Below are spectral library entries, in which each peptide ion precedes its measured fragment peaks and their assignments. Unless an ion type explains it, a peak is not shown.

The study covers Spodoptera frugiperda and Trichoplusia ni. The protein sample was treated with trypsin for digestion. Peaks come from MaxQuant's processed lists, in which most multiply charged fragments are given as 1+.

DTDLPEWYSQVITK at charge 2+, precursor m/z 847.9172
129.102: 625 (y1-H2O)
130.086: 417 (y1-NH3)
136.076: 416 (imm(Y))
147.113: 1008 (y1)
159.092: 733 (imm(W))
183.149: 412 (internal LP-CO)
189.087: 1417 (a2)
198.087: 181 (internal SQ-H2O)
199.071: 6171 (b2-H2O)
199.108: 2075 (internal PE-CO)
201.123: 1061 (internal DL-CO)
211.144: 672 (internal LP)
215.139: 202 (internal IT)
216.098: 648 (internal SQ)
217.082: 2416 (b2)
227.103: 3659 (internal PE)
228.134: 198 (internal QV)
229.119: 271 (internal DL)
230.150: 389 (y2-H2O)
248.161: 2053 (y2)
314.099: 9164 (b3-H2O)
315.166: 931 (internal SQV)
322.154: 314 (internal WY-CO)
332.109: 9999 (b3)
350.150: 339 (internal WY)
361.244: 1360 (y3)
379.161: 467 (internal YSQ)
413.182: 2356 (internal PEW)
417.198: 528 (a4)
428.250: 276 (internal SQVI)
445.194: 472 (b4)
460.313: 1005 (y4)
478.230: 698 (internal YSQV)
565.238: 325 (internal WYSQ)
571.347: 212 (y5-NH3)
576.245: 1169 (internal PEWY)
588.371: 562 (y5)
663.278: 398 (internal PEWYS)
675.404: 2026 (y6)
791.337: 1639 (internal PEWYSQ)
838.467: 1981 (y7)
1006.530: 166 (y8-H2O)
1024.547: 2605 (y8)
1153.587: 1115 (y9)
1232.636: 235 (y10-H2O)
1250.642: 5327 (y10)
Confidence: 0.99